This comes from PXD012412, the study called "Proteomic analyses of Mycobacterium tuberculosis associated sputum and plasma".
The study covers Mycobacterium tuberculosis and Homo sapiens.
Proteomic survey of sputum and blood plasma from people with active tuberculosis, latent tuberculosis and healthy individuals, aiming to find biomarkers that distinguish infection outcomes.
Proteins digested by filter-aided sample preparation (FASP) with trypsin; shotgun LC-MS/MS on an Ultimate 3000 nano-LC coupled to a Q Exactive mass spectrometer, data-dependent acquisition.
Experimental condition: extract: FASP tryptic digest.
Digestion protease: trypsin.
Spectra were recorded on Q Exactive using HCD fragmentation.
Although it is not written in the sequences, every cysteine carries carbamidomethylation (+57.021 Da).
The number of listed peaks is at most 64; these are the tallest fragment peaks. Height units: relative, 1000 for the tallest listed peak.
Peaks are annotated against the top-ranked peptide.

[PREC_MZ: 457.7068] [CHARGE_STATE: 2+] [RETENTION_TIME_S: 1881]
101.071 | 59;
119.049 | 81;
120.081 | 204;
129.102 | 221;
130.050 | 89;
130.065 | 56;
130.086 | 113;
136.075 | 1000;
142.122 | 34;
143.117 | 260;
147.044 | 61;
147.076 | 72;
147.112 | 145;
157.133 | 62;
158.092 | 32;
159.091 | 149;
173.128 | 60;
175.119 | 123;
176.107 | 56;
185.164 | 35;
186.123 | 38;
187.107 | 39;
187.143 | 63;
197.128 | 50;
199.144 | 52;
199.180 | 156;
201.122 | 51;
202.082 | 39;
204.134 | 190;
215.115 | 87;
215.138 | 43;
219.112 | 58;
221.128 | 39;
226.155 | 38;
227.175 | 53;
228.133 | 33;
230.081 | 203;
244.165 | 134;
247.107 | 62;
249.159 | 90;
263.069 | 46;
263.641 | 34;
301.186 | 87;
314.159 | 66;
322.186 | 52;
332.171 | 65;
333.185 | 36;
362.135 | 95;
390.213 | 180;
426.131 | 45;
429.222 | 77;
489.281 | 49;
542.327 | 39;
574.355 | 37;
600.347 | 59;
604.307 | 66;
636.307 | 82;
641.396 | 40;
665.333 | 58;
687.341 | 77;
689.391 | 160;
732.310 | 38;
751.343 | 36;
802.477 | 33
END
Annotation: y1-H2O = 129.102, y1-NH3 = 130.086, imm Y = 136.075, y1 = 147.112, imm W = 159.091, y2-H2O = 186.123, y2-NH3 = 187.107, y2 = 204.134, b2-CH4SO = 247.107, b3-CH4SO = 362.135, y3 = 390.213, b3 = 426.131, y4 = 489.281, y5 = 604.307, y6-CH4SO = 687.341, y6 = 751.343
Candidate sequences:
  YM(ox)DVWGK	0.99
Mods: oxidation on M2; Elemental formula: C42H59N9O12S; Monoisotopic mass: 913.4004 Da; Precursor error: -1.5 ppm; Share of listed intensity explained: 42%; Bonds covered: 6 of 6; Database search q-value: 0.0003; From protein: Immunoglobulin mu heavy chain (P0DOX6); Residues: 112-118; Measured neutral mass: 913.399 Da; Specificity: one end was not made by the enzyme; Order taken from the database: none